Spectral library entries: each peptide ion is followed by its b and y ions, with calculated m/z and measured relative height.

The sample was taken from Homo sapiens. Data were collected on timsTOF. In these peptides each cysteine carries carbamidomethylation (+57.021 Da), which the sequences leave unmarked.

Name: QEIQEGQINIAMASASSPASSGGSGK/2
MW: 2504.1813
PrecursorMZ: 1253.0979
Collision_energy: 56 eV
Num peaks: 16
405.209 36 y5
499.251 95 b4
579.273 77 y7
628.294 45 b5
685.315 55 b6
747.363 92 y9
813.374 96 b7
834.395 100 y10
921.427 55 y11
926.458 71 b8
1040.501 37 b9
1079.496 78 y13
1150.533 26 y14
1153.585 38 b10
1281.574 40 y15
1355.662 77 b12

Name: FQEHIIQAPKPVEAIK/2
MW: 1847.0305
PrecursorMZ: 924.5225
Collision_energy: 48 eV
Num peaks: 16
260.197 41 y2
331.234 44 y3
460.277 26 y4
542.236 100 b4
559.345 31 y5
655.320 21 b5
656.398 24 y6
768.404 20 b6
784.493 14 y7
881.545 31 y8
896.462 43 b7
952.583 23 y9
967.500 40 b8
1080.641 22 y10
1193.725 11 y11
1388.769 22 b12

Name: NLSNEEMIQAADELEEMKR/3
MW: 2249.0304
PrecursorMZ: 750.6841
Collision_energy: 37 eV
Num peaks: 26
315.166 63 b3
403.215 86 y6++
434.254 6 y3
558.252 100 b5
563.297 49 y4
596.287 47 y10++
660.317 71 y11++
687.294 19 b6
692.340 54 y5
716.859 41 y12++
782.379 60 y13++
805.424 58 y6
818.335 86 b7
846.900 68 y14++
911.422 45 y15++
931.419 40 b8
934.466 47 y7
968.443 66 y16++
1011.959 88 y17++
1038.467 16 b18++
1049.493 38 y8
1120.530 13 y9
1191.567 29 y10
1201.552 37 b11
1319.626 31 y11
1432.710 37 y12

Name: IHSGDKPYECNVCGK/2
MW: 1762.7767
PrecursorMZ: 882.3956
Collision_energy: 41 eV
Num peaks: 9
251.150 86 b2
364.165 60 y3
510.231 100 b5
638.326 68 b6
898.442 61 b8
1027.484 34 b9
1126.466 71 y9
1254.561 60 y10
1513.641 28 y13

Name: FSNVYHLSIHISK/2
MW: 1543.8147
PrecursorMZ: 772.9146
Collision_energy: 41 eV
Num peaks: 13
347.229 92 y3
349.151 71 b3
448.219 59 b4
484.288 100 y4
597.372 41 y5
611.282 11 b5
684.404 88 y6
748.341 76 b6
797.488 39 y7
861.425 49 b7
934.547 54 y8
1061.542 25 b9
1097.610 99 y9

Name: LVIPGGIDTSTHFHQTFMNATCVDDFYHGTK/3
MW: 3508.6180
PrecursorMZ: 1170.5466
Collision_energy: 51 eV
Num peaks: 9
305.182 29 y3
326.244 52 b3
605.304 24 y5
650.424 52 b7
752.373 93 y6
764.330 22 y13++
765.451 100 b8
1322.571 21 y22++
1592.698 30 y28++

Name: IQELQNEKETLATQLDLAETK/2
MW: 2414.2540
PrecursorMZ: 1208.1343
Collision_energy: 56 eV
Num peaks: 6
448.240 100 y4
561.324 70 y5
612.335 66 b5
1089.579 24 y10
1112.558 97 b9
1560.848 10 y14